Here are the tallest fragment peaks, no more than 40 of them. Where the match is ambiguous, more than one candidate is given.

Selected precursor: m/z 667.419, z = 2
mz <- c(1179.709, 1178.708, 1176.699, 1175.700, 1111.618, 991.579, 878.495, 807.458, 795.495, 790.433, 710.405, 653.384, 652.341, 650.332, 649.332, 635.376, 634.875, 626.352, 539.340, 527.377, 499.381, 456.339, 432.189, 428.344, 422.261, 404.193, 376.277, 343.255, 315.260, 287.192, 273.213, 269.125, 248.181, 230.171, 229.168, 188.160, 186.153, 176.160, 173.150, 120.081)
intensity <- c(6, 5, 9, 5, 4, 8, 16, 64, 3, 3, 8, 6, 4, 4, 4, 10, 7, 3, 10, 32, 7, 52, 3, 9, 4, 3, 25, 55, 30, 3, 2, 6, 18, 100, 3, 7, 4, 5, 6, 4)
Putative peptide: [TMT6plex]-LLAPGNYK[TMT6plex]
Reliability: 99%
Modified residues: a TMT 6/10/11-plex tag on the N-terminus and a TMT 6/10/11-plex tag on K8 | Elemental formula: C57[13C]8H106N12[15N]2O15 | Monoisotopic mass: 1332.8171 Da | Share of listed intensity explained: 81% | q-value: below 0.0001 | Observed mass: 1332.823 Da | Order not shown by the fragments: none
Peak identities:
mz,ion
230.171,tag ion
269.125,int(PGN)
315.260,a1
343.255,b1
376.277,y1
428.344,a2
432.189,int(PGNY)
456.339,b2
499.381,a3
527.377,b3
539.340,y2
635.376,y3-H2O
653.384,y3
710.405,y4
790.433,y5-NH3
795.495,b6
807.458,y5
878.495,y6
991.579,y7

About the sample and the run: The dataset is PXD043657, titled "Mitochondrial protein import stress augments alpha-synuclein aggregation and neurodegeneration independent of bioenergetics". Material from Mus musculus was analysed. The sample: material: spinal cord, Triton X-100 insoluble fraction; extract: 0.5% Triton X-100 insoluble fraction. The peptides result from digestion with trypsin. Analysis was carried out on Orbitrap Fusion Lumos.